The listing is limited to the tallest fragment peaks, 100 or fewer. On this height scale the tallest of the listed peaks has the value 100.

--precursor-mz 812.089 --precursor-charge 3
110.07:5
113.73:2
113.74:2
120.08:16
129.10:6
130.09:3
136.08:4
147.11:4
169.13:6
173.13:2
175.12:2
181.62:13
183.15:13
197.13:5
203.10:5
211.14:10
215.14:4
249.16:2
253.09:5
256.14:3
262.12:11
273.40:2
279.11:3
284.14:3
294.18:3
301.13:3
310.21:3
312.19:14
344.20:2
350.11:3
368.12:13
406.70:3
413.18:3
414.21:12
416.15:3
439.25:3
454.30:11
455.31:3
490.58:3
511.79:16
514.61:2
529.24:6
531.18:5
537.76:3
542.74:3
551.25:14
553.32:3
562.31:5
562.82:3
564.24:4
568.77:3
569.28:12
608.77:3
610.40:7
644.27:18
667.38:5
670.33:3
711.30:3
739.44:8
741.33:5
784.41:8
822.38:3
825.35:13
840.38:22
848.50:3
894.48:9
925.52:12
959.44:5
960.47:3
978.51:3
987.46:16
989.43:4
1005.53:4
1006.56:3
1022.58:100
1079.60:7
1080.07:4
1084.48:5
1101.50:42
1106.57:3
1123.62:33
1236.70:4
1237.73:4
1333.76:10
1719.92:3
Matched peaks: 110.07 imm H, 120.08 imm F, 129.10 y1-H2O, 130.09 y1-NH3, 136.08 imm Y, 147.11 y1, 169.13 internal PV-CO, 183.15 internal PL-CO, 197.13 internal PV, 211.14 internal PL, 215.14 internal LT, 249.16 a2, 253.09 internal HD, 256.14 internal PW-CO, 262.12 internal FN, 284.14 internal PW, 294.18 internal PLT-H2O, 301.13 internal YH, 312.19 internal PLT, 368.12 internal HDD, 413.18 internal PWE, 414.21 b3, 416.15 internal YHD, 454.30 y4, 511.79 y8++, 529.24 b4, 531.18 internal YHDD, 542.74 b9-NH3++, 551.25 b9++, 562.31 y9++, 569.28 internal PWER, 610.40 y5, 644.27 b5, 667.38 y11++, 739.44 y6, 822.38 b7-H2O, 840.38 b7, 925.52 y7, 987.46 b8, 1022.58 y8, 1084.48 b9-NH3, 1101.50 b9, 1123.62 y9, 1236.70 y10, 1333.76 y11
Likeliest peptide: LYHDDPVFNPLTPWERPPIK [99%]
Intensity explained: 76%; Precursor neutral mass: 2433.245 Da

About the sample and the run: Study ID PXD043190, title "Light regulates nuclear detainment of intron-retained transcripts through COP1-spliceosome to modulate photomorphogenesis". The origin of the sample is Arabidopsis thaliana. The sample: genotype: DCS3 overexpression (HA tag); treatment: immunoprecipitation bait DCS3 (HA tag). The peptides result from digestion with trypsin. Fragmentation by HCD; spectra measured on Orbitrap Fusion.